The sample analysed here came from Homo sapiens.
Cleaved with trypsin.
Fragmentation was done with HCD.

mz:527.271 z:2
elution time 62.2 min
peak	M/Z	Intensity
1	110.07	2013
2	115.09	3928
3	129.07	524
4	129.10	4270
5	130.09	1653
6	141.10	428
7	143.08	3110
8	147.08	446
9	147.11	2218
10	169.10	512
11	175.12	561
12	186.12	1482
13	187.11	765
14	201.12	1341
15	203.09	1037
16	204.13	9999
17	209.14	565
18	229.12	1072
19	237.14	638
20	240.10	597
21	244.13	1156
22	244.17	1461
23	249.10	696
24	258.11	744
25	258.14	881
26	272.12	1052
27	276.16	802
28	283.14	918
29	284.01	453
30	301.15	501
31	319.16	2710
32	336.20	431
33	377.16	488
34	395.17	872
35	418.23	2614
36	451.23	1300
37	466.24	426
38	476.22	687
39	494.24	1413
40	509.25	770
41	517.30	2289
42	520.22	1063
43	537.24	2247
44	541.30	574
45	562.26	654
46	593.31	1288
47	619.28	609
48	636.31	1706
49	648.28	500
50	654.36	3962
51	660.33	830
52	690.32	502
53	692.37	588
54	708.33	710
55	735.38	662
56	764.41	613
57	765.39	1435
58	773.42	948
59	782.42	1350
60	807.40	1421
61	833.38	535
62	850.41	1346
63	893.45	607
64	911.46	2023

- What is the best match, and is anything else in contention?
  (carb)-VEQHVVDGK [secure]

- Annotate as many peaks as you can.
  110.07: H immonium | 115.09: a1 | 129.10: y1-H2O | 130.09: y1-NH3 | 143.08: b1 | 147.11: y1 | 186.12: y2-H2O | 187.11: y2-NH3 | 204.13: y2 | 209.14: HV-CO internal | 237.14: HV internal | 240.10: EQ-H2O internal | 244.13: a2 | 258.11: EQ internal | 272.12: b2 | 301.15: y3-H2O | 319.16: y3 | 336.20: HVV internal | 377.16: EQH-H2O internal | 395.17: EQH internal | 418.23: y4 | 451.23: HVVD internal | 494.24: EQHV internal | 509.25: a4 | 517.30: y5 | 520.22: b4-NH3 | 537.24: b4 | 619.28: b5-NH3 | 636.31: b5 | 654.36: y6 | 735.38: b6 | 764.41: y7-H2O | 765.39: y7-NH3 | 782.42: y7 | 833.38: b7-NH3 | 850.41: b7 | 893.45: y8-H2O | 911.46: y8